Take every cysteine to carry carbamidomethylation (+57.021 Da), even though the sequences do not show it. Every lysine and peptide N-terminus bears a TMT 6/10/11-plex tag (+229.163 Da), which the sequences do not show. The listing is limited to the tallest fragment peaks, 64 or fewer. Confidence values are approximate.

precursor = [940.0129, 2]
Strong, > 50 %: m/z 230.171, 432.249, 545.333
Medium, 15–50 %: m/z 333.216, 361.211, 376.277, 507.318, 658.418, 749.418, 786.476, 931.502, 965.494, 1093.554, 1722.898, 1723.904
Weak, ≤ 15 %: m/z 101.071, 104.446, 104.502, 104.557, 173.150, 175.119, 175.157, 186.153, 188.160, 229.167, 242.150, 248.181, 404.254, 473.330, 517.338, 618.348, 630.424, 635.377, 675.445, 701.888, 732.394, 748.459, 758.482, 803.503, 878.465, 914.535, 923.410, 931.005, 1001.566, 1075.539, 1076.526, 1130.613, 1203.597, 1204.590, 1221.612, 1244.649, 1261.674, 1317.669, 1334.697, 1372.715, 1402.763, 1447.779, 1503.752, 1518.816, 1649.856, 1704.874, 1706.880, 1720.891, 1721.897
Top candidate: MALLQQSENQMK, probability 99%
Theoretical neutral mass: 1878.0109 Da
Mass error: +0.2 ppm
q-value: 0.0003
From protein: Moesin a (MSN, A0A669F777)
Organism: Oreochromis niloticus
Peak assignments: 101.07 Imm-Q; 230.17 tag ion; 242.15 int. LQ; 333.22 a1+; 361.21 b1+; 376.28 y1+; 404.25 a2+; 432.25 b2+; 507.32 y2+; 517.34 a3+; 545.33 b3+; 618.35 y3-NH3+; 630.42 a4+; 635.38 y3+; 658.42 b4+; 732.39 y4-NH3+; 749.42 y4+; 758.48 a5+; 786.48 b5+; 878.47 y5+; 914.54 b6+; 931.01 p-H2O++; 931.50 p-NH3++; 965.49 y6+; 1001.57 b7+; 1075.54 y7-H2O+; 1076.53 y7-NH3+; 1093.55 y7+; 1130.61 b8+; 1203.60 y8-H2O+; 1204.59 y8-NH3+; 1221.61 y8+; 1244.65 b9+; 1317.67 y9-NH3+; 1334.70 y9+; 1372.72 b10+; 1447.78 y10+; 1503.75 b11+; 1518.82 y11+

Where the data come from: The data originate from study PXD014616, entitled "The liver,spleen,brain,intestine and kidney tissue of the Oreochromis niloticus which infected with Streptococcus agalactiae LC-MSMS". The sample was sourced from Oreochromis niloticus niloticus. Proteins were cut into peptides with trypsin. Instrument = Q Exactive; fragmentation = HCD.